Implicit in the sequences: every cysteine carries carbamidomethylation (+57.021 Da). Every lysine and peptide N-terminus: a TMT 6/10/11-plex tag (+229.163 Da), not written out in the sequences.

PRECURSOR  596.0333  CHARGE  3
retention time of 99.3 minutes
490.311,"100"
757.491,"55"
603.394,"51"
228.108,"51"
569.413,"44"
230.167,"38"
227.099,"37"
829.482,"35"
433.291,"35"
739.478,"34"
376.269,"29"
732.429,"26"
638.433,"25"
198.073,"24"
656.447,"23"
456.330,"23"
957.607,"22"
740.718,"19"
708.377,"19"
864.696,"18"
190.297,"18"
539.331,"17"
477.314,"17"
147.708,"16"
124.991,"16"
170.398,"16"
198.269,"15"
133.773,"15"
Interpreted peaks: 227.099 is internal PE | 230.167 is whole tag | 376.269 is y1 | 433.291 is y2 | 456.330 is b2 | 490.311 is y3 | 569.413 is b3 | 603.394 is y4 | 638.433 is b4-H2O | 656.447 is b4 | 732.429 is y5 | 739.478 is b5-H2O | 757.491 is b5 | 829.482 is y6 | 957.607 is b7
Top hit: LLLSTLSPELGGK
Estimated confidence: 99%
Modified residues: only the fixed ones; Theoretical neutral mass: 1785.1017 Da; Precursor mass error: -13.2 ppm; Bonds covered: 10 of 12; Observed mass: 1785.078 Da; Peptide ends: one end was not made by the enzyme

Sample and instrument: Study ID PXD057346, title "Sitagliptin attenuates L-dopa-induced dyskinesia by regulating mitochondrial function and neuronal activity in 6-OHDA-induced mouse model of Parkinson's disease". The sample derives from Mus musculus. Digested with trypsin. Fragmentation was carried out by HCD, with Orbitrap Exploris 240 as the instrument.